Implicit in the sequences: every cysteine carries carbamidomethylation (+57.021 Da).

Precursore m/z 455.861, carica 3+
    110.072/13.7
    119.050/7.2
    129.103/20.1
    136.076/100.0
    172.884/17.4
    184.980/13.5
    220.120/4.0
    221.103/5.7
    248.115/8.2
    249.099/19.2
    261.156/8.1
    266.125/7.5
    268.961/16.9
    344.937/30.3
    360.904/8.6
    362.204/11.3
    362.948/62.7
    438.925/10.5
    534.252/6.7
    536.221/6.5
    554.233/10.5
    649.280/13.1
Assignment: QHSSGGYDGDTNK - secure, 99%
Modified residues: none
Chemical formula: C54H80N18O24
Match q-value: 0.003
Stretches of unproven order: Q1-H2, S3-G6, G9-D10, N12-K13
Matched peaks:
110.072	immonium H
129.103	y1-H2O
136.076	immonium Y
248.115	b2-H2O
249.099	b2-NH3
261.156	y2
266.125	b2
362.204	y3
534.252	y5
536.221	b6-H2O
554.233	b6
649.280	y6

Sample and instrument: Digestion of the proteins employed trypsin.